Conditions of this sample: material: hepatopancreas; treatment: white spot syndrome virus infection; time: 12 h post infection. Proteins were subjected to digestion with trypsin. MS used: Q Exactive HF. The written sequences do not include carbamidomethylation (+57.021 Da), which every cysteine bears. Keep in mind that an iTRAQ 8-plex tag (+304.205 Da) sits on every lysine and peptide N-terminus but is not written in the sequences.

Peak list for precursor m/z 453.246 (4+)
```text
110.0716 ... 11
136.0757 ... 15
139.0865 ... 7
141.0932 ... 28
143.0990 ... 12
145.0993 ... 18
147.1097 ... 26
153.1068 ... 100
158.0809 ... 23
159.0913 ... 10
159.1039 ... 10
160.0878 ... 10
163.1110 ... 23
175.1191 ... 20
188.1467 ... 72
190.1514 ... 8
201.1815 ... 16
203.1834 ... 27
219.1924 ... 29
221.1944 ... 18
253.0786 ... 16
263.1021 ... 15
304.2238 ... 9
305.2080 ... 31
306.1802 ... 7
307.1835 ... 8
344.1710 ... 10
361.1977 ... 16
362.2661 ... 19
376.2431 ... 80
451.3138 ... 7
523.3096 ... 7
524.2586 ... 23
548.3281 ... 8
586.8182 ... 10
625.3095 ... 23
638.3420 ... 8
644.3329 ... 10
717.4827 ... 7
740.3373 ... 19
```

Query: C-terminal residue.
R (arginine).

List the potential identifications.
AFDKDTYWR
Est. probability: 99%
Runners-up: none in contention

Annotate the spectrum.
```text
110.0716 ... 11 [?]
136.0757 ... 15 [imm(Y)]
139.0865 ... 7 [?]
141.0932 ... 28 [?]
143.0990 ... 12 [?]
145.0993 ... 18 [?]
147.1097 ... 26 [?]
153.1068 ... 100 [?]
158.0809 ... 23 [?]
159.0913 ... 10 [imm(W)]
159.1039 ... 10 [?]
160.0878 ... 10 [?]
163.1110 ... 23 [?]
175.1191 ... 20 [y1]
188.1467 ... 72 [?]
190.1514 ... 8 [?]
201.1815 ... 16 [?]
203.1834 ... 27 [?]
219.1924 ... 29 [?]
221.1944 ... 18 [?]
253.0786 ... 16 [?]
263.1021 ... 15 [?]
304.2238 ... 9 [?]
305.2080 ... 31 [?]
306.1802 ... 7 [?]
307.1835 ... 8 [?]
344.1710 ... 10 [y2-NH3]
361.1977 ... 16 [y2]
362.2661 ... 19 [?]
376.2431 ... 80 [b1]
451.3138 ... 7 [?]
523.3096 ... 7 [b2]
524.2586 ... 23 [y3]
548.3281 ... 8 [?]
586.8182 ... 10 [y6 2+]
625.3095 ... 23 [y4]
638.3420 ... 8 [b3]
644.3329 ... 10 [y7 2+]
717.4827 ... 7 [?]
740.3373 ... 19 [y5]
```